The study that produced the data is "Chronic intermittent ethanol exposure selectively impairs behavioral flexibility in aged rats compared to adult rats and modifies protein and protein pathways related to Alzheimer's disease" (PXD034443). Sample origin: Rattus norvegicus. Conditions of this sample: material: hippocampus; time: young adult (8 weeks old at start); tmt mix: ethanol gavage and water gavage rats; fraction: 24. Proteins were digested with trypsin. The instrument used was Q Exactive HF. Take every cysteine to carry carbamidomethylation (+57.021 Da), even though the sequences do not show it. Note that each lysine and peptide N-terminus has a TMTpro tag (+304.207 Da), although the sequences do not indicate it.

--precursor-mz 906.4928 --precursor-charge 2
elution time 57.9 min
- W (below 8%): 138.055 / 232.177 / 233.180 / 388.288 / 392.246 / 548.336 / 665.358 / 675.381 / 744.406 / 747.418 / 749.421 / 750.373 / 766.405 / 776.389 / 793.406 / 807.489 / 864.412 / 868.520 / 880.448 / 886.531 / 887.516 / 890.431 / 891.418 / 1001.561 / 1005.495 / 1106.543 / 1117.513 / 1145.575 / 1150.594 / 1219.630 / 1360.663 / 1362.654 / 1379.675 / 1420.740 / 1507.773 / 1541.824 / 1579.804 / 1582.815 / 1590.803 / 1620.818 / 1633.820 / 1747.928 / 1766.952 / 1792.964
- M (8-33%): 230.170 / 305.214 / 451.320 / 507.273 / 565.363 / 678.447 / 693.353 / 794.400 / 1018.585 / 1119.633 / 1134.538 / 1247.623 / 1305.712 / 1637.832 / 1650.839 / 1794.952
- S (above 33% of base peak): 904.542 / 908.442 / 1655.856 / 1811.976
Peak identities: 451.320 -> y1 | 565.363 -> y2 | 678.447 -> y3 | 807.489 -> y4 | 904.542 -> y5 | 1018.585 -> y6 | 1119.633 -> y7 | 1305.712 -> y8 | 1420.740 -> y9 | 392.246 -> b1 | 507.273 -> b2 | 693.353 -> b3 | 794.400 -> b4 | 908.442 -> b5 | 1005.495 -> b6 | 1134.538 -> b7 | 1247.623 -> b8 | 548.336 -> y2-NH3 | 886.531 -> y5-H2O | 887.516 -> y5-NH3 | 1001.561 -> y6-NH3 | 776.389 -> b4-H2O | 890.431 -> b5-H2O | 891.418 -> b5-NH3 | 1117.513 -> b7-NH3 | 665.358 -> a3 | 766.405 -> a4 | 880.448 -> a5 | 1106.543 -> a7 | 1219.630 -> a8 | 1811.976 -> p | 305.214 -> whole tag
Call: SDWTNPEINK
Reliability: very strong
Mods: only the fixed ones
Formula: C68[13C]14H128N16[15N]4O25
Calculated monoisotopic mass: 1810.9711 Da
Error: -0.0 ppm
Share of listed intensity explained: 71%
From protein: ER membrane protein complex subunit 8 (Emc8, Q5FVL2)
Protein positions: 192-201
Organism: Rattus norvegicus
Order not fixed by the main ion series: none